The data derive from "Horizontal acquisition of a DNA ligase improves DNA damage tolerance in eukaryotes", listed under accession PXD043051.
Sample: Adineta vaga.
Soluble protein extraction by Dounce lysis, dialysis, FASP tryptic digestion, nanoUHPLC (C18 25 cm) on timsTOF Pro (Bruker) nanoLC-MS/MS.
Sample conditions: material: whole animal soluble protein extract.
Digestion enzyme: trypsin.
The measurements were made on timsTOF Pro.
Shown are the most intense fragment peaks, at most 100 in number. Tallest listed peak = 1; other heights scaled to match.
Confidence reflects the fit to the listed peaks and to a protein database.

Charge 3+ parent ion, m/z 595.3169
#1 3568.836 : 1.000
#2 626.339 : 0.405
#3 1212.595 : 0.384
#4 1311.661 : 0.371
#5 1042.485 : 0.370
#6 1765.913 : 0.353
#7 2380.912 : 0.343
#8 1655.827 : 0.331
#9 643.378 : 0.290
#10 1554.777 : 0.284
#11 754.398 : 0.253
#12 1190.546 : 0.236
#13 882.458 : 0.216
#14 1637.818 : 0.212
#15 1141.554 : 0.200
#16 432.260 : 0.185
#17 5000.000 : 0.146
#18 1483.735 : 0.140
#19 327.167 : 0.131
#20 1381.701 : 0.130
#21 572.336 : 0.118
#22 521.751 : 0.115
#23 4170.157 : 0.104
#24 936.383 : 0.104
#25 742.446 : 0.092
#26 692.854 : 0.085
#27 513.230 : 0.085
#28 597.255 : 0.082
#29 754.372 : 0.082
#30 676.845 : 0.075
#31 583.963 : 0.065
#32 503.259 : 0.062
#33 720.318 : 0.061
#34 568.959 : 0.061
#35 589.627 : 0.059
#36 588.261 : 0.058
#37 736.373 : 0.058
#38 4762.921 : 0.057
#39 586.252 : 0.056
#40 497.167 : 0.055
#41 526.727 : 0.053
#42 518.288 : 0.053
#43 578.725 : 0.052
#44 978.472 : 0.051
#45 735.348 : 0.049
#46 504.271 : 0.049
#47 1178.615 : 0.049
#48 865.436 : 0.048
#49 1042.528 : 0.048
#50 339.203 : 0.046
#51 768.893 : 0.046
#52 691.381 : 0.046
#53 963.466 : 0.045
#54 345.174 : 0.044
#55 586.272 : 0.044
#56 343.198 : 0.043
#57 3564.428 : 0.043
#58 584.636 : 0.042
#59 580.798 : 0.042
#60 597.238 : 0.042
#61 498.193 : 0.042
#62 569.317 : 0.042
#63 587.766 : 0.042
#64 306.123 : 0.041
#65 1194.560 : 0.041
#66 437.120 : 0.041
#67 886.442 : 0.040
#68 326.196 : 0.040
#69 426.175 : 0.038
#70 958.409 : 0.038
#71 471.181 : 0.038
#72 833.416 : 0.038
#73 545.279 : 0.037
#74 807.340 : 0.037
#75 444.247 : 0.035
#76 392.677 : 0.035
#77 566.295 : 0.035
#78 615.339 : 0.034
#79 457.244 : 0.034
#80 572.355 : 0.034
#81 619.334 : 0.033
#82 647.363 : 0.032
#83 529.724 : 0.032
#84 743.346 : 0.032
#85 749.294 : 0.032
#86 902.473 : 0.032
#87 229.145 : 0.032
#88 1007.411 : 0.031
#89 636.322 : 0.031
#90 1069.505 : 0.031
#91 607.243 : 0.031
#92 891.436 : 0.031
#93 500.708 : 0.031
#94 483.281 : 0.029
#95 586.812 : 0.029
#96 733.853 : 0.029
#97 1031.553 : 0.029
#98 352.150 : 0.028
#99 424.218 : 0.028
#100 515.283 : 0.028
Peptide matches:
1. KTATAVAVC[+57.0215]QQGHGSIR | very high
Calculated monoisotopic mass: 1782.9159 Da
Cleavages seen: 12 of 16
Residues the ladder does not order: T4-A5, G14-R17
Fragment annotation: 343.198 internal ATAV; 432.260 y4; 513.230 y9-NH3++; 521.751 y9++; 569.317 y5; 572.336 b6; 626.339 y6; 643.378 b7; 676.845 b13++; 733.853 y14-NH3++; 742.446 b8; 754.398 y7; 768.893 y15-H2O++; 865.436 y8-NH3; 882.458 y8; 902.473 b9; 1042.485 y9; 1141.554 y10; 1212.595 y11; 1311.661 y12; 1483.735 y14; 1554.777 y15; 1637.818 y16-H2O; 1655.827 y16